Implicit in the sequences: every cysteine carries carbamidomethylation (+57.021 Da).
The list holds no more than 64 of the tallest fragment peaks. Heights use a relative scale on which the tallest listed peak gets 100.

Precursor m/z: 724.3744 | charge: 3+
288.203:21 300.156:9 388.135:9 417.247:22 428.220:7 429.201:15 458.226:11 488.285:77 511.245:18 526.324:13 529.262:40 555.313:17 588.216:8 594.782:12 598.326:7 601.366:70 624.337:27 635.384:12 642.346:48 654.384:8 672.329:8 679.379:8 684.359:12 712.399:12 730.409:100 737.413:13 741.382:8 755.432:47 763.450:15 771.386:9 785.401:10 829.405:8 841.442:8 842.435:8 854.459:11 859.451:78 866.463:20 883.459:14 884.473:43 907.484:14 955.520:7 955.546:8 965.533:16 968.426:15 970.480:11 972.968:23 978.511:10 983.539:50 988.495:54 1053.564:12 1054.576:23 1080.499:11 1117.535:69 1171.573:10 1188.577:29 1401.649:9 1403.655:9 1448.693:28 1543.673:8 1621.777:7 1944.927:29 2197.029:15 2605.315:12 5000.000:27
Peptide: TVEQALIEVAEEEELAEIR
Probability: 0.99
Alternatives: n/a
Elemental formula: C93H155N23O36
Intensity explained: 69%
Order not shown by the fragments: T1-Q4, I18-R19
Annotation: y2 (288.203), int EVA (300.156), int EEE (388.135), y3 (417.247), int EVAE (429.201), b4 (458.226), y4 (488.285), b5-H2O (511.245), b5 (529.262), y5 (601.366), b6-H2O (624.337), b6 (642.346), y6-H2O (712.399), y6 (730.409), b7-H2O (737.413), b7 (755.432), y7-H2O (841.442), y7-NH3 (842.435), y7 (859.451), b8-H2O (866.463), b8 (884.473), a9 (955.546), b9-H2O (965.533), y8-H2O (970.480), b9 (983.539), y8 (988.495), b10 (1054.576), y9 (1117.535), y10 (1188.577)

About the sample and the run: The sample was taken from Adineta vaga. Sample details: material: whole animal soluble protein extract. Protein digestion was performed with trypsin. Instrument for these spectra: timsTOF Pro.